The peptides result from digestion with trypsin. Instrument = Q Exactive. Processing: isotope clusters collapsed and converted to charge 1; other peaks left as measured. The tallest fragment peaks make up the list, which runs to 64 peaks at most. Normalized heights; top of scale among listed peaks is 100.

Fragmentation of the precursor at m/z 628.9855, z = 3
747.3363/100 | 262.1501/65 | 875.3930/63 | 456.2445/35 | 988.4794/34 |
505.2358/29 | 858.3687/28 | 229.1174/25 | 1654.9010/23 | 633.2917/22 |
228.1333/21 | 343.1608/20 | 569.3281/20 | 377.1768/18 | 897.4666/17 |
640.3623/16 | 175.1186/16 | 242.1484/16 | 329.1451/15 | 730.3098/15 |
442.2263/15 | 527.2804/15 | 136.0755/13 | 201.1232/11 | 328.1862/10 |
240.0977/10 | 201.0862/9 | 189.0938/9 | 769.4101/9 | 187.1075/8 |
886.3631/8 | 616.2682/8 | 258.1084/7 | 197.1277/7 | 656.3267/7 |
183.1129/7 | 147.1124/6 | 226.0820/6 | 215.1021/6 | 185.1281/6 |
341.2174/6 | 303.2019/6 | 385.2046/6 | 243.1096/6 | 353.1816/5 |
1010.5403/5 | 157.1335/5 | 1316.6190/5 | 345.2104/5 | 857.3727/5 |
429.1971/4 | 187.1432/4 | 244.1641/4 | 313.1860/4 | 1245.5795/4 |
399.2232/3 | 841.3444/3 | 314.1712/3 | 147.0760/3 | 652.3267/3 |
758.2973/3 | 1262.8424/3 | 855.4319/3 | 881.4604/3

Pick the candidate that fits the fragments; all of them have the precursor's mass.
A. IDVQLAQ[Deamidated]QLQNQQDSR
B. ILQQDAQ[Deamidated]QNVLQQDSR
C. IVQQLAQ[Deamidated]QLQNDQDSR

A

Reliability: almost certain
Labelled peaks: 157.1335 int. LA-CO | 175.1186 y1 | 185.1281 int. LA | 187.1075 int. DV-CO | 189.0938 y3++ | 201.0862 int. AQ[Deamidated] | 201.1232 a2 | 215.1021 int. DV | 228.1333 int. VQ | 229.1174 b2 | 242.1484 int. QL | 243.1096 int. QN | 258.1084 int. Q[Deamidated]Q | 262.1501 y2 | 313.1860 int. QLA | 314.1712 int. LAQ[Deamidated] | 328.1862 b3 | 329.1451 int. AQ[Deamidated]Q | 341.2174 int. VQL | 343.1608 int. DVQ | 377.1768 y3 | 429.1971 y7-H2O++ | 442.2263 int. QLAQ[Deamidated] | 456.2445 b4 | 505.2358 y4 | 569.3281 b5 | 616.2682 y5-NH3 | 633.2917 y5 | 640.3623 b6 | 730.3098 y6-NH3 | 747.3363 y6 | 769.4101 b7 | 858.3687 y7-NH3 | 875.3930 y7 | 897.4666 b8 | 988.4794 y8 | 1010.5403 b9 | 1245.5795 y10 | 1316.6190 y11